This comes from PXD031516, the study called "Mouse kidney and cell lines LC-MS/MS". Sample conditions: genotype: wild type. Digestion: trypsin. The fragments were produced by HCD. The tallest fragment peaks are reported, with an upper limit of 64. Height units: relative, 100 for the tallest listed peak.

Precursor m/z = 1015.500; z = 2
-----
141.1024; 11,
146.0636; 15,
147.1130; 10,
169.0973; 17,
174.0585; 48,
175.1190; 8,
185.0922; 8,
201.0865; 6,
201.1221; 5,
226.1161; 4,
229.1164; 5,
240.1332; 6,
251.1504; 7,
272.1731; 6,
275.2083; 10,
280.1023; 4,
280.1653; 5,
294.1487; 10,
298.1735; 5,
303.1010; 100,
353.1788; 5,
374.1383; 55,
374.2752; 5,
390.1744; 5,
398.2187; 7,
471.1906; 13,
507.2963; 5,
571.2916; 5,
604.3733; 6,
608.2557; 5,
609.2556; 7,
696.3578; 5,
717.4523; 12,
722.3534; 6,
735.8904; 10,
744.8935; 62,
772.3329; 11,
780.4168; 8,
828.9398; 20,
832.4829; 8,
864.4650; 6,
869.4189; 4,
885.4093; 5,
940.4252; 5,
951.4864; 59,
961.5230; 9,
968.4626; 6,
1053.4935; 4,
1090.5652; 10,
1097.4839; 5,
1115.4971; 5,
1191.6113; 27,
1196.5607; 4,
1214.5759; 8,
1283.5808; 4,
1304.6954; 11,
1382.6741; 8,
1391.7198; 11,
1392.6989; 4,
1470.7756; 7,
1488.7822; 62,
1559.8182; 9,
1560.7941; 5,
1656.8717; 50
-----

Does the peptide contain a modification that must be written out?
Yes, acetylation on the N-terminus.

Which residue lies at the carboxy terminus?
Residue: lysine (K).

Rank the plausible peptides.
[+42.0106]-MEAPAPSLTEEDLTEVKK
Match probability: 99%
Alternative assignments: nothing close

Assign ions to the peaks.
b2	303.1010
y13	1488.7822
y13^2	744.8935
b3	374.1383
y15	1656.8717
b1	174.0585
y10	1191.6113
y15^2	828.9398
int(AP)	169.0973
a1	146.0636
b4	471.1906
y6	717.4523
y11	1304.6954
y12	1391.7198
int(AP-28)	141.1024
y13-18^2	735.8904
y9	1090.5652
y2	275.2083
y1	147.1130
y8	961.5230
y14	1559.8182
y14^2	780.4168
y7	832.4829
int(PS)	185.0922
y13-18	1470.7756
int(EA)	201.0865
y5	604.3733
y16^2	864.4650
int(APA)	240.1332
y3	374.2752
int(SL)	201.1221
int(DL)	229.1164